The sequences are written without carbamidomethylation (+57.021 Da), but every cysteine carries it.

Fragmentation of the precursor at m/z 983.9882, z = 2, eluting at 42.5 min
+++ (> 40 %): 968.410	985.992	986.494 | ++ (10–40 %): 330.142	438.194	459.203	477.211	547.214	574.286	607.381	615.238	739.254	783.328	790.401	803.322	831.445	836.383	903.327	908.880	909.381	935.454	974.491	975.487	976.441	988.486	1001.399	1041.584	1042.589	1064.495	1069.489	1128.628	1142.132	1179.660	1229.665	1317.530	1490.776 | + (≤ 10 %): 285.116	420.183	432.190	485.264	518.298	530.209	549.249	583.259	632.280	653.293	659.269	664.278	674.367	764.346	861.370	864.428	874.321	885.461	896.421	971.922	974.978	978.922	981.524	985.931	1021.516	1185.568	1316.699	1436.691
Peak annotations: 831.445 -> y8, 1041.584 -> y10, 1128.628 -> y11, 1229.665 -> y12, 1316.699 -> y13, 1490.776 -> y15, 330.142 -> b3, 477.211 -> b4, 459.203 -> b4-H2O, 547.214 -> b5-NH3, 974.978 -> precursor-H2O^2, 975.487 -> precursor-NH3^2, 1042.589 -> y10+i
Top candidate: NNTFSSSTSPINSLLAEGK (0.90)
Precursor mass error: -1.3 ppm; Matched intensity: 18%; Cleavages seen: 7 of 18; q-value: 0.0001; Precursor neutral mass: 1965.962 Da; Residues the ladder does not order: N1-T3, P10-I11, N12-K19

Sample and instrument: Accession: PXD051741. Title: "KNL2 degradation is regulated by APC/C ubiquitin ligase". The sample was sourced from Arabidopsis thaliana. Sample details: extract: IgG bead affinity purification, in-gel tryptic digest. Protease: trypsin. Instrument | maXis.